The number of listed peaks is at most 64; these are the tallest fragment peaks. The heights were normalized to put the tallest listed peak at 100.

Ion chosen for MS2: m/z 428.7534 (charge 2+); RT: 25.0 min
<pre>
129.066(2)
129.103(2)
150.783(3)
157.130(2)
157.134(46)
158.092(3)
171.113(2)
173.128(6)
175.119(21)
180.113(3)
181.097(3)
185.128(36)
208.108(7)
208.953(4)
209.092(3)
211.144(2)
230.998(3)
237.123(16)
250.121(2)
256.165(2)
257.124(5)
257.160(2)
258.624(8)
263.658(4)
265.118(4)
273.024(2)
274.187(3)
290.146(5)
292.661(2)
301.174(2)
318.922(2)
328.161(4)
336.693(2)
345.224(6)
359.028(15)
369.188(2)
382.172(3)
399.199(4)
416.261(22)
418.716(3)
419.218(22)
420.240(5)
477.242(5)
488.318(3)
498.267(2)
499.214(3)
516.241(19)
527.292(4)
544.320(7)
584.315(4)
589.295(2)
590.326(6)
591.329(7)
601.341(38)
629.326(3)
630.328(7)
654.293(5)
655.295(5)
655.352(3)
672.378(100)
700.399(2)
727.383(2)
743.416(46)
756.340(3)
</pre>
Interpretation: LAAGQAAVR
Reliability: 0.99
Modifications: none; Calculated mass: 855.4926 Da; Precursor mass error: -0.5 ppm; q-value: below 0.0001; Protein: pyruvate, phosphate dikinase (CHLRE_17g734548v5, A0A2K3CR97); Residues: 949-957; Protein's organism: Chlamydomonas reinhardtii; Order not shown by the fragments: none
Assignments:
AG internal: 129.07
a2: 157.13
y1-NH3: 158.09
AV internal: 171.11
y1: 175.12
b2: 185.13
b3: 256.17
AGQ internal: 257.12
y2-NH3: 257.16
y2: 274.19
y6-NH3++: 292.66
y6++: 301.17
AAGQ internal: 328.16
y7++: 336.69
y3: 345.22
y4: 416.26
parent-NH3++: 420.24
y5-NH3: 527.29
y5: 544.32
y6-NH3: 584.32
y6: 601.34
y7-NH3: 655.35
y7: 672.38
y8: 743.42

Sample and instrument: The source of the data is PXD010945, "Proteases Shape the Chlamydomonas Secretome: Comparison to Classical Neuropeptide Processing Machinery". Species: Chlamydomonas reinhardtii. Soluble secretome of mating Chlamydomonas reinhardtii gametes (plus and minus mixed) was analysed to find proteases and cleaved extracellular matrix proteins such as pherophorins. Proteins were fractionated by SDS-PAGE gel slices and identified by LC-MS/MS. Runs are replicate secretome preparations without a comparison between conditions. Conditions of this sample: material: soluble secretome of mating gametes; extract: SDS-PAGE gel slice, tryptic digest. enzyme=trypsin. Analysis was carried out on Orbitrap Fusion.